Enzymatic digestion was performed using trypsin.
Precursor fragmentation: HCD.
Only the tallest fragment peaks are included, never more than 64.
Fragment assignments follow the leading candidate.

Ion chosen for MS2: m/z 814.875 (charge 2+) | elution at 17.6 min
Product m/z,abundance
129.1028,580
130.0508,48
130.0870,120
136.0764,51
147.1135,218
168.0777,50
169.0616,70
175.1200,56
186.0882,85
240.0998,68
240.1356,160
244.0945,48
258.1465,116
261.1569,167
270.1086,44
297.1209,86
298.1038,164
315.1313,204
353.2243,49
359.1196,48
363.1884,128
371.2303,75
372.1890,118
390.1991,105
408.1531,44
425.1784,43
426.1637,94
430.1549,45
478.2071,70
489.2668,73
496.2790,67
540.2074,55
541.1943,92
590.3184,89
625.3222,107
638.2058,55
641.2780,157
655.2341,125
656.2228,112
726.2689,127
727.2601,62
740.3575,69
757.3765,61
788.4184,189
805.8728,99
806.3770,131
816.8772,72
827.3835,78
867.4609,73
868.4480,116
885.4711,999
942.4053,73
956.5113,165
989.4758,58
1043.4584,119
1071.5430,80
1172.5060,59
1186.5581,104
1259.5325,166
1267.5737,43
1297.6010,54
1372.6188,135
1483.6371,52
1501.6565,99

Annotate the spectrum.
129.1028 y1-H2O
130.0870 y1-NH3
147.1135 y1
168.0777 b2-H2O
169.0616 b2-NH3
186.0882 b2
244.0945 QD internal
261.1569 y2
297.1209 b3-H2O
298.1038 b3-NH3
315.1313 b3
359.1196 QDD internal
372.1890 y3-H2O
390.1991 y3
425.1784 b4-H2O
426.1637 b4-NH3
489.2668 y4
496.2790 PPTTV internal
540.2074 b5-H2O
541.1943 b5-NH3
590.3184 y5
625.3222 PPTTVE internal
655.2341 b6-H2O
656.2228 b6-NH3
726.2689 b7-H2O
727.2601 b7-NH3
788.4184 y7
805.8728 prec-H2O 2+
806.3770 prec-H2O 2+ isotope
867.4609 y8-H2O
868.4480 y8-NH3
885.4711 y8
956.5113 y9
1071.5430 y10
1186.5581 y11
1297.6010 y12-NH3

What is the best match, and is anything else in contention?
QGEQDDAPPTTVENK (prob. 99%)

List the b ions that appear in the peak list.
b2 and b3.

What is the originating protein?
Hyaluronan/mRNA-binding protein domain-containing protein (LOC123070755, A0A077S2Z7), residues 212 to 226 (other genes whose proteins hold it: 1).

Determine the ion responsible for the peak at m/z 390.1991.
m/z 390.1991 corresponds to y3, i.e. the last 3 residues (ENK), charge 1+.